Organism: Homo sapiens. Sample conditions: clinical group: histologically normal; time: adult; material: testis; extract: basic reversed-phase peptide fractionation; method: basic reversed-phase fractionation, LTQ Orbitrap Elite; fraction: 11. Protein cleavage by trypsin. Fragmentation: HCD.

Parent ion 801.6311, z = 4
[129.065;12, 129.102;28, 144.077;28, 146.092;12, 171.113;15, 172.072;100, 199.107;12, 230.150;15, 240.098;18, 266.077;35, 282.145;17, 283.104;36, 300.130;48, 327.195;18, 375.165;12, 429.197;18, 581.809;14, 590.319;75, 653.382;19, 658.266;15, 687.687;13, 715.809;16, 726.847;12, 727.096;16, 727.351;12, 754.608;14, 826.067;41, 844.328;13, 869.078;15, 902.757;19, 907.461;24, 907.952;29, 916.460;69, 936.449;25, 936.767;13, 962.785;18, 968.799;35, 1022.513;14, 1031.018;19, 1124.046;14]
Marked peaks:
y5 653.38
y5++ 327.20
y10++ 590.32
y17++ 916.46
y19++ +TK 1031.02
y19+++ 687.69
y21++ +GE 1124.05
y24+++ +GGD 826.07
y25+++ +E 869.08
y26+++ +T 902.76
y27+++ +T 936.45
y28+++ +P 968.80
y28++++ 726.85
b1 +[Carbamyl]-Q 172.07
b2 +Q 300.13
y10-NH3++ 581.81
y17-H2O++ 907.46
y17-NH3++ 907.95
y19-NH3++ 1022.51
b2-NH3 283.10
a1 144.08
int PT-CO 171.11
int PT 199.11
int TK 230.15
int PTTE 429.20
y28++++ iso1 727.10
y28++++ iso2 727.35
Best hit: [Carbamyl]-QQPTTEGGDGETKPSQGPADGSRPEPQRPR
Posterior probability: 90%
Chemical formula: C129H207N45O51; Intensity explained: 77%; Measured neutral mass: 3202.495 Da